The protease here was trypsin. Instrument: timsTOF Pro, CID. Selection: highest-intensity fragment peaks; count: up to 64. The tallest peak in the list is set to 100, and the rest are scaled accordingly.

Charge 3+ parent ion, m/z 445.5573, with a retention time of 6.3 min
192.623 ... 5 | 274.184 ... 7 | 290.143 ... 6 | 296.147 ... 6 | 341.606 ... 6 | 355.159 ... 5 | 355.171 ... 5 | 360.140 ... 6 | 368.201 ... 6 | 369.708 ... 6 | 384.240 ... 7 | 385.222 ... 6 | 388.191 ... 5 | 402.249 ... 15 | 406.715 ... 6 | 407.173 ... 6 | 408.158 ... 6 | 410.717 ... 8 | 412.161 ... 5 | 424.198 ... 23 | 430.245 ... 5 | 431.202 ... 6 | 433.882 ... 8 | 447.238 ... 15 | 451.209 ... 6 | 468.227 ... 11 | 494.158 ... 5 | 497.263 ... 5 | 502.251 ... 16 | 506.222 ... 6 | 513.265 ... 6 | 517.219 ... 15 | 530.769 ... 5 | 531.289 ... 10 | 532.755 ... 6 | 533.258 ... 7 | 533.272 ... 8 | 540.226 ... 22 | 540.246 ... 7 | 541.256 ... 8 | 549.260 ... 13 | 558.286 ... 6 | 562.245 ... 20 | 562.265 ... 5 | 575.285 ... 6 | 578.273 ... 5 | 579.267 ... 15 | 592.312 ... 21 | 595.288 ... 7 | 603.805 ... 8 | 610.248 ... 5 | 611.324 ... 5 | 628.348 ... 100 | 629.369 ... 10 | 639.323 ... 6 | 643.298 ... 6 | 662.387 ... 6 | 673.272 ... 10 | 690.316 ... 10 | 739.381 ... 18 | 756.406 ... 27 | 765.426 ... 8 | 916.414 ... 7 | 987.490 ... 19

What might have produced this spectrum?
QGQQHQPEQVR (confidence 99%)

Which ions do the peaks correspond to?
274.184 is y2+ | 384.240 is y3-H2O+ | 385.222 is y3-NH3+ | 402.249 is y3+ | 424.198 is b4-H2O+ | 447.238 is y7++ | 451.209 is internal-GQQH | 502.251 is y8-H2O++ | 531.289 is y4+ | 562.245 is b5-NH3+ | 575.285 is y9++ | 579.267 is b5+ | 595.288 is y10-NH3++ | 603.805 is y10++ | 611.324 is y5-NH3+ | 628.348 is y5+ | 739.381 is y6-NH3+ | 756.406 is y6+ | 916.414 is b8-NH3+

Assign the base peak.
m/z 628.348, ion y5+, the last 5 residues (PEQVR), charge 1+.

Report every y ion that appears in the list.
y2, y3, y4, y5, y6, y7, y9 and y10.